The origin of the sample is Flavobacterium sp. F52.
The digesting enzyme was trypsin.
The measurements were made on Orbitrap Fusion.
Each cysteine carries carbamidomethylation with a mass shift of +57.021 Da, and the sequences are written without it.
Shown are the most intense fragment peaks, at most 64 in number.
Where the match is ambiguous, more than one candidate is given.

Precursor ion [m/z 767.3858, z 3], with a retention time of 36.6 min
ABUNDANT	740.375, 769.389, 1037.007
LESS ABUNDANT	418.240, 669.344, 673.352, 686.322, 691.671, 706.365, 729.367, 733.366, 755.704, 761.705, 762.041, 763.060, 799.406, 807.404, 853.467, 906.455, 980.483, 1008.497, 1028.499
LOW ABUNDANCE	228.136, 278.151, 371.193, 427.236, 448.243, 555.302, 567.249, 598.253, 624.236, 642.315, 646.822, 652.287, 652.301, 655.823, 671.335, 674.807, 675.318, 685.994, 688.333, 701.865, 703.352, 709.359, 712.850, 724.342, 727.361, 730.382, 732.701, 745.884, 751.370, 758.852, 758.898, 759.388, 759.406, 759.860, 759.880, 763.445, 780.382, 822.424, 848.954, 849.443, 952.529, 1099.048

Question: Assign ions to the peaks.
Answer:
* 1037.007 = y19++
* 740.375 = y7
* 669.344 = y6
* 853.467 = y8
* 729.367 = y20+++
* 762.041 = p-NH3+++ isotope
* 799.406 = y14++
* 906.455 = y16++
* 706.365 = y13++
* 1008.497 = y18++
* 691.671 = y19+++
* 761.705 = p-NH3+++
* 686.322 = b7-NH3
* 418.240 = y4
* 1028.499 = y19-NH3++
* 807.404 = b15-H2O++
* 555.302 = y5
* 427.236 = y8++
* 642.315 = y12++
* 674.807 = b12++
* 278.151 = y5++
* 724.342 = b13++
* 848.954 = y15++
* 703.352 = b7
* 952.529 = y9
* 228.136 = b2

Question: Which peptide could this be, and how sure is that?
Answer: NLGGFDVWKDDTVLANHSGVR
Estimated confidence: 99%